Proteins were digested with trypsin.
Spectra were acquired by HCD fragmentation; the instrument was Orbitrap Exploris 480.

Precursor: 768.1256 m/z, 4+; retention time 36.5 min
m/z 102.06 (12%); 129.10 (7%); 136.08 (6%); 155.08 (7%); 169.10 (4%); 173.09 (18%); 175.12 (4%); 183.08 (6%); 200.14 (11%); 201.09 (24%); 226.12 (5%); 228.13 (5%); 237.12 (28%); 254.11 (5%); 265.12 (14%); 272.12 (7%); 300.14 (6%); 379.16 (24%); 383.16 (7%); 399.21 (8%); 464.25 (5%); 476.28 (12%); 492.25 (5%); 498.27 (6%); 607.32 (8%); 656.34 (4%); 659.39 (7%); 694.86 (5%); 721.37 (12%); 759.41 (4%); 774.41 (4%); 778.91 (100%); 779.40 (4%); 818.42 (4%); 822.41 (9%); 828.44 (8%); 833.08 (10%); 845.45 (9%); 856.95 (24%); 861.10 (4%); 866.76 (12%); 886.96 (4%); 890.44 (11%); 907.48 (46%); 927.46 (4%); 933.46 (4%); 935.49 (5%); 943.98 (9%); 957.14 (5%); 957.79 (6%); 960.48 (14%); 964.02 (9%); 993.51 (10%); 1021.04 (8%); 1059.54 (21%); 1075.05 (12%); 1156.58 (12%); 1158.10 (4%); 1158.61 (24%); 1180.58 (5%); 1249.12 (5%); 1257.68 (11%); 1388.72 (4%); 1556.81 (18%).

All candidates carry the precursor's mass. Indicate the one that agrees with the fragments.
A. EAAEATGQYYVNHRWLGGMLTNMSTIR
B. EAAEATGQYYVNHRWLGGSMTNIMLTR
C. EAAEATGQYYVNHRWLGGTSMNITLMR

Final answer: A, EAAEATGQYYVNHRWLGGMLTNMSTIR. Ion matches (b and y): 21 for A, 16 for B and 16 for C.

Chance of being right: 0.99
Fragment ions: 102.06 a1; 136.08 Imm-Y; 173.09 a2; 175.12 y1; 183.08 b2-H2O; 201.09 b2; 228.13 int. LGG; 254.11 b3-H2O; 272.12 b3; 383.16 b4-H2O; 476.28 y4; 607.32 y5; 721.37 y6; 818.42 y14++; 822.41 y7; 833.08 y21+++; 866.76 y22+++; 886.96 y15++; 890.44 y23+++; 933.46 y24+++; 935.49 y8; 943.98 y16++; 957.14 y25+++; 993.51 y17++; 1075.05 y18++; 1156.58 y19++; 1180.58 y11; 1249.12 y21++
Probable co-eluting peptide: TYNITGVPAMVVVDADGKELGR, charge 3, m/z 769.07; its peaks: 265.12 b2; 379.16 b3; 492.25 b4; 659.39 y6; 774.41 y7; 845.45 y8; 960.48 y9; 1059.54 y10; 1158.61 y11; 1257.68 y12; 1388.72 y13; 1556.81 y15